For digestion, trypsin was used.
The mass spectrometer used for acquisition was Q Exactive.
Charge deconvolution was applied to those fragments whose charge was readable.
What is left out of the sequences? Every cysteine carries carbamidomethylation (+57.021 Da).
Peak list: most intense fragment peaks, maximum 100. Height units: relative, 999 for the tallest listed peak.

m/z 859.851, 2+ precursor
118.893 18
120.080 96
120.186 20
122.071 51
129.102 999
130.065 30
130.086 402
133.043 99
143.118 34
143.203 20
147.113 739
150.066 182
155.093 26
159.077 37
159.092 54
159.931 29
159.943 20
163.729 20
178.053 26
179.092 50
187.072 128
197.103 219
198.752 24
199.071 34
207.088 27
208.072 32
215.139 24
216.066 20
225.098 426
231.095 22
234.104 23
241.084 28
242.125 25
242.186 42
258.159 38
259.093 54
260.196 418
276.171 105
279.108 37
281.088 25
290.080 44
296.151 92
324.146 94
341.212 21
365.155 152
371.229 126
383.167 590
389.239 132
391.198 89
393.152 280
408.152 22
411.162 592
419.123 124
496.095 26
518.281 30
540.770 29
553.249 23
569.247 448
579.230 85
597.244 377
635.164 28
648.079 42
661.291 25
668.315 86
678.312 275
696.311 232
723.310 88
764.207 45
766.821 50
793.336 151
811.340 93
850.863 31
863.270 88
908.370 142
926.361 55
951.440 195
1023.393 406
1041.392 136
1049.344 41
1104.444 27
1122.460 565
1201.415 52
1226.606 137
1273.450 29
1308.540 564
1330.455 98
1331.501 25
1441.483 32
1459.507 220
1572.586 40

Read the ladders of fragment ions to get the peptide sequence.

The 2+ precursor at m/z 859.851 corresponds to a neutral mass of 1717.687 Da.

y series, C-terminal end first, starting from the mass of water plus a proton (19.018):
y1 147.113: +128.095 = K
y2 260.196: +113.083 = L/I
y3 389.239: +129.043 = E
y4 518.281: +129.042 = E
y5 678.312: +160.031 = C(+57.02)
y6 793.336: +115.024 = D
y7 908.370: +115.034 = D
y8 1023.393: +115.023 = D
y9 1122.460: +99.067 = V
y10 1308.540: +186.080 = W
From: last y ion; to: whole peptide (MH+); difference: 410.15 = an unresolved gap

b series, reading in from the N-terminus, initial value a proton (1.007):
b 187.072: +186.065 = a gap consistent with W, or A + D, or E + G
b 411.162: +224.090 = a gap consistent with H + S
b 597.244: +186.082 = W
b 696.311: +99.067 = V
b 811.340: +115.029 = D
b 926.361: +115.021 = D
b 1041.392: +115.031 = D
b 1201.415: +160.023 = C(+57.02)
b 1330.455: +129.040 = E
b 1459.507: +129.052 = E
b 1572.586: +113.079 = L/I
Spacing between the final b ion and MH+ minus water: 128.10 = K

These steps get as far as (186.065 Da)(224.090 Da)WVDDDCEELK, leaving the gaps open. L is written for L/I.

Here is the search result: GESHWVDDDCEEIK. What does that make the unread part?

186.065 Da is GE, whose residues add up to 186.064.
224.090 Da is SH, whose residues add up to 224.091.
Peptide mass: 1717.689 Da (calculated).

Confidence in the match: secure
Ion assignments: {"y1": 147.113, "y2": 260.196, "y3": 389.239, "y4": 518.281, "y5": 678.312, "y6": 793.336, "y7": 908.370, "y8": 1023.393, "y9": 1122.460, "y10": 1308.540, "y11^2": 723.310, "y12^2": 766.821, "b2": 187.072, "b4": 411.162, "b5": 597.244, "b6": 696.311, "b7": 811.340, "b8": 926.361, "b9": 1041.392, "b10": 1201.415, "b11": 1330.455, "b12": 1459.507, "b13": 1572.586, "y1-18": 129.102, "y1-17": 130.086, "y2-18": 242.186, "y3-18": 371.229, "y5-17": 661.291, "y9-18": 1104.444, "b4-18": 393.152, "b5-18": 579.230, "b12-18": 1441.483, "a2": 159.077, "a4": 383.167, "a5": 569.247, "a6": 668.315, "int. SH-28": 197.103, "int. SH-18": 207.088, "int. SH": 225.098, "int. EE-28": 231.095, "int. EE-18": 241.084, "int. EE": 259.093, "int. CE": 290.080, "int. HW-28": 296.151, "int. HW": 324.146, "int. CEE": 419.123, "imm C(cam)": 133.043, "imm W": 159.092}